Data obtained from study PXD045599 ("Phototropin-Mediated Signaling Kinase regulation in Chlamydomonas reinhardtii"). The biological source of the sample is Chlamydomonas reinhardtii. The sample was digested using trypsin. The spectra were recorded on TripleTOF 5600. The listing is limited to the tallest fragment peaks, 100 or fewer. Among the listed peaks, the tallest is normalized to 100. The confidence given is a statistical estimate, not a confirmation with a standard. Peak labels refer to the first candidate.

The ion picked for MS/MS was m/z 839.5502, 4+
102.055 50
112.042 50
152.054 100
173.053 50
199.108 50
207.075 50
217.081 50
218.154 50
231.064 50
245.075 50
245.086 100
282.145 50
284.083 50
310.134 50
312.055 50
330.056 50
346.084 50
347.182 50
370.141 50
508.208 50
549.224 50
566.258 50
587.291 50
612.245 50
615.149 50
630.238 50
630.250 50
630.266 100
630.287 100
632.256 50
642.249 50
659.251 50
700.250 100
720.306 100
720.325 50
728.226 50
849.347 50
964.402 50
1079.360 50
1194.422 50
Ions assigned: 218.154: y(2) +AK, 720.306: y(6), 849.347: y(7) +E, 1194.422: y(10) +DDD, 615.149: b(5), 728.226: b(6) +L, 630.250: b(6)-H3PO4, 102.055: imm E
Possible identities:
1. M[+15.9949]GT[+79.9663]NDLPETTDDEEGDDDDDDDEDEEEAK (0.60)